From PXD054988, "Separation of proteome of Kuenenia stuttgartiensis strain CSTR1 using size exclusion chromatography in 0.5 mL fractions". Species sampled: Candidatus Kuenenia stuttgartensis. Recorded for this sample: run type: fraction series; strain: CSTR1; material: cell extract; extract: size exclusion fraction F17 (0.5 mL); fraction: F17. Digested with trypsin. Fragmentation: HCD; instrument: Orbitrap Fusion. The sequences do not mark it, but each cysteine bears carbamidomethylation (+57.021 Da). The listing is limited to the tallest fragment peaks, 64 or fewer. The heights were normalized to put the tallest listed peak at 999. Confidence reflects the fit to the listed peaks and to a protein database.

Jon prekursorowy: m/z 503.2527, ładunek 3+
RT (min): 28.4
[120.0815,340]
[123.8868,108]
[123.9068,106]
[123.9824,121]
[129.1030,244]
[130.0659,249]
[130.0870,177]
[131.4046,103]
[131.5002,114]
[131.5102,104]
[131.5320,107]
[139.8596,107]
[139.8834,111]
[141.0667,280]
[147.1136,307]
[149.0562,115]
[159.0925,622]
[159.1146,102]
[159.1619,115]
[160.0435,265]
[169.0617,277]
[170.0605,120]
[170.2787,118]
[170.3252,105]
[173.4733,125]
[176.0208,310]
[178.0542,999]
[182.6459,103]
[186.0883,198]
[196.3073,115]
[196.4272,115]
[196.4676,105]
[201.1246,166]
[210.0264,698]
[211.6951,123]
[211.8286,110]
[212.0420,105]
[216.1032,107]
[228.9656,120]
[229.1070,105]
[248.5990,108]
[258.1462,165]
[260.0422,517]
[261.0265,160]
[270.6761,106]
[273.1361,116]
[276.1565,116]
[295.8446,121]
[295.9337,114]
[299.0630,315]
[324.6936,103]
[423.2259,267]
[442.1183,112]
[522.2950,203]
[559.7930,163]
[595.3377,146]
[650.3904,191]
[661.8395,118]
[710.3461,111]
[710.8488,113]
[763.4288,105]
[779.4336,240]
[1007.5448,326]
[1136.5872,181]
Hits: {"ANWEDIEKVFEK": "secure, 99%"}
Chemical formula: C69H102N16O22
Share of listed intensity explained: 36%
Cleavages seen: 9 of 11
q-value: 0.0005
From protein: Peptidase M1 membrane alanine aminopeptidase domain-containing protein (KsCSTR_49530, Q1PVE4)
Protein positions: 417-428
Organism: Kuenenia stuttgartiensis
Neutral mass: 1506.736 Da
Assignments: 147.1136 y1; 276.1565 y2; 423.2259 y3; 522.2950 y4; 650.3904 y5; 779.4336 y6; 1007.5448 y8; 1136.5872 y9; 661.8395 y10²⁺; 186.0883 b2; 129.1030 y1-H2O; 130.0870 y1-NH3; 258.1462 y2-H2O; 559.7930 y9-H2O²⁺; 710.3461 y11-NH3²⁺; 169.0617 b2-NH3; 120.0815 imm F; 159.0925 imm W; 710.8488 y11-NH3²⁺ 13C